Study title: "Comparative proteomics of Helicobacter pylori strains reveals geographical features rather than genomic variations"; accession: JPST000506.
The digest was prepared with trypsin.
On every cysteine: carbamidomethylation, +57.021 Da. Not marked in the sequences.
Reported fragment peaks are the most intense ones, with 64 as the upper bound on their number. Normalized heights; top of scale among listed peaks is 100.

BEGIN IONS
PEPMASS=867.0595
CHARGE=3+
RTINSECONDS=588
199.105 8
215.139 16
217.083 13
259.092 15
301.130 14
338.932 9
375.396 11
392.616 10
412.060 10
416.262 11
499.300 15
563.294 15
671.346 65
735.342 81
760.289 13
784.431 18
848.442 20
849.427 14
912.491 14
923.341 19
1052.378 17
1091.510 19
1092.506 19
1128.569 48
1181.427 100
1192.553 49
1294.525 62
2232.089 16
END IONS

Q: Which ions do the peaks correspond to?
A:
| m/z | ion |
|---|---|
| 416.26 | y3 |
| 563.29 | y4 |
| 735.34 | y6 |
| 848.44 | y7 |
| 1091.51 | y9 |
| 1192.55 | y10 |
| 301.13 | b2 |
| 760.29 | b6 |
| 923.34 | b7 |
| 1052.38 | b8 |
| 1181.43 | b9 |
| 1294.53 | b10 |
| 499.30 | y4-CH4SO |
| 671.35 | y6-CH4SO |
| 784.43 | y7-CH4SO |
| 912.49 | y8-CH4SO |
| 215.14 | internal IT |
| 217.08 | internal TD |
| 259.09 | internal EE |
| 1092.51 | y9 13C |

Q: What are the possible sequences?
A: YHSDQEYEEIITDQLGDM[Oxidation]QLR, probability 0.99

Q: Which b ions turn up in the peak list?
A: b2, b6, b7, b8, b9 and b10.

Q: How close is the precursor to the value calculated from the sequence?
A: Error +0.9 ppm vs. calculated m/z 867.0587.

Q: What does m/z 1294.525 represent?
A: It is b10 at m/z 1294.525: the first 10 residues (YHSDQEYEEI), charge 1+.

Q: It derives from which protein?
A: Iron-sulfur cluster-binding protein (DD776_01115, A0A438W3E0, Helicobacter pylori), residues 4 to 24 (other genes whose proteins hold it: 26).